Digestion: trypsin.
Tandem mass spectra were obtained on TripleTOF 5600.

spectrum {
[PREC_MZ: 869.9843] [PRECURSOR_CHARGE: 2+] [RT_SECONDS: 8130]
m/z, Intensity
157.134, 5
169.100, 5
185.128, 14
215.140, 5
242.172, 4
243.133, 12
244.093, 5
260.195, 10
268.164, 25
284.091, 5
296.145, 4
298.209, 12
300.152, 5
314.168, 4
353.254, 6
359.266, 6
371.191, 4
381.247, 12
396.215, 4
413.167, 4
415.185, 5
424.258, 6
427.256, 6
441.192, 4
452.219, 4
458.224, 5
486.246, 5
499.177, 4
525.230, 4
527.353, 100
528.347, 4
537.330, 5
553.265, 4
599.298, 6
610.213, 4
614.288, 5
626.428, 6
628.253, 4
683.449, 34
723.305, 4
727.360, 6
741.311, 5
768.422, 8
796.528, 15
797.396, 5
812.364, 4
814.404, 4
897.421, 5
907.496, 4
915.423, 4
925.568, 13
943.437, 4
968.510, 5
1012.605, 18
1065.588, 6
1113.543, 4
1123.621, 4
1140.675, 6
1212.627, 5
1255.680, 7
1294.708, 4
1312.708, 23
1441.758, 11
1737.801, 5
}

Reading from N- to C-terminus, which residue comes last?
Lysine [K].

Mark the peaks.
157.134 = a2 | 185.128 = b2 | 260.195 = y2 | 268.164 = internal-VPA | 298.209 = b3 | 300.152 = internal-LEG | 314.168 = internal-ALE | 371.191 = internal-ALEG | 381.247 = internal-VPAI | 427.256 = b4 | 599.298 = b6 | 727.360 = b7 | 814.404 = b8 | 925.568 = y9 | 1012.605 = y10 | 1123.621 = y11-NH3 | 1140.675 = y11 | 1255.680 = y12 | 1294.708 = y13-H2O | 1312.708 = y13 | 1441.758 = y14

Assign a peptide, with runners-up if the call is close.
1) LALEGDQSDIGVPAILK (firm)

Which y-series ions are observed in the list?
y2, y9, y10, y11, y12, y13 and y14.

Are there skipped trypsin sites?
Missed cleavages: none.

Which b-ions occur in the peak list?
b2, b3, b4, b6, b7 and b8.